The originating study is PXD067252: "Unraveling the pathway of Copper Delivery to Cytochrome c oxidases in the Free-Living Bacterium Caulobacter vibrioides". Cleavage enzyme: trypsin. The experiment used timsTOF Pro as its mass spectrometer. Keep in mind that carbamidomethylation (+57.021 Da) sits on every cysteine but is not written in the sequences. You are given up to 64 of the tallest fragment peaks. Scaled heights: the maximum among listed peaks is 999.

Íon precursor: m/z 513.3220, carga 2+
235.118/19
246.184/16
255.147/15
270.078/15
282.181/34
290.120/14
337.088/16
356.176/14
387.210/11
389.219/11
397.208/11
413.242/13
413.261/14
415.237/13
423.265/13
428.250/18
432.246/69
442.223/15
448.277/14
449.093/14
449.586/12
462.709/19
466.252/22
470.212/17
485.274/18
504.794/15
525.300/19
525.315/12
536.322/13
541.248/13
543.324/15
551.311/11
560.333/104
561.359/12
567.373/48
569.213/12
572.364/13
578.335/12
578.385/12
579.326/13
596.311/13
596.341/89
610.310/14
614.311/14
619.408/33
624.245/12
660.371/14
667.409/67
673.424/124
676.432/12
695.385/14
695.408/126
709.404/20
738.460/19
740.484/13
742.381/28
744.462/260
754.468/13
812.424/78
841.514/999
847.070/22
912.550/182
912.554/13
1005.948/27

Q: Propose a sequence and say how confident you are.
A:
- IAPAIKDAVK (prob. 0.99)

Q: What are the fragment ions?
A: 246.184 = y2; 282.181 = b3; 428.250 = internal-AIKD; 432.246 = y4; 525.300 = internal-PAIKD; 596.341 = internal-PAIKDA; 673.424 = y6; 744.462 = y7; 841.514 = y8; 912.550 = y9

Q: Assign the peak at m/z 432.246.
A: The peak at m/z 432.246 is assigned to y4, which represents the last 4 residues (DAVK), charge 1+.

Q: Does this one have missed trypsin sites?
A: Yes, 1: after K6.

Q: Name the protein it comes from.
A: Colicin V production protein CvpA (CCNA_01731, A0A0H3CA62), residues 164 to 173.